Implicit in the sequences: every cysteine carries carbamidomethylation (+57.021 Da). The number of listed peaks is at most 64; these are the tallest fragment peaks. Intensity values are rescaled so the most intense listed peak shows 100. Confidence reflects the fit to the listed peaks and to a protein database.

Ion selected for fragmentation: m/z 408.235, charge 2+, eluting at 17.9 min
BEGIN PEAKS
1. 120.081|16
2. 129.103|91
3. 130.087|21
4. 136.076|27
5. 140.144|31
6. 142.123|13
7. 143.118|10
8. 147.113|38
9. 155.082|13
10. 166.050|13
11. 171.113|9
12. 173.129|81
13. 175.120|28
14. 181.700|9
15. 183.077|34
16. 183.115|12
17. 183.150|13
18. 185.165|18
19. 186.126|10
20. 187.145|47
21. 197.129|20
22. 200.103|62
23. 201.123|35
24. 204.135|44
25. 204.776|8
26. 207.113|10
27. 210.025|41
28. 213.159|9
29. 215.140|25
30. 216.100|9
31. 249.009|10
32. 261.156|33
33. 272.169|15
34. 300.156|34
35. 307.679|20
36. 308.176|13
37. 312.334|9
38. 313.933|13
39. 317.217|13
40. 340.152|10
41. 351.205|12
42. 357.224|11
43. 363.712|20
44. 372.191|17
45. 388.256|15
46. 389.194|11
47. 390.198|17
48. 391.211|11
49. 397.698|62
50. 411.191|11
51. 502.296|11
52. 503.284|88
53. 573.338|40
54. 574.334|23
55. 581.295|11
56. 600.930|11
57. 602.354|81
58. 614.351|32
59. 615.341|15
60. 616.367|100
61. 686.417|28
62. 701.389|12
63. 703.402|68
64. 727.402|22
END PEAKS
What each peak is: 147.11 y_1; 204.14 y_2; 317.22 y_3; 388.26 y_4; 503.28 y_5; 616.37 y_6; 200.10 b_2; 129.10 y_1-H2O; 130.09 y_1-NH3; 727.40 y_7-NH3; 363.71 y_7-H2O++; 183.08 b_2-NH3; 411.19 b_4-NH3; 300.16 internal IDA
Best candidate: AQIDAIGK - almost certain
Modified residues: none; Chemical formula: C35H62N10O12; Calculated monoisotopic mass: 814.4549 Da; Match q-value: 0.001; Neutral mass: 814.455 Da

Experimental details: The proteins underwent trypsin digestion. Instrument = LTQ Orbitrap Elite; fragmentation = HCD.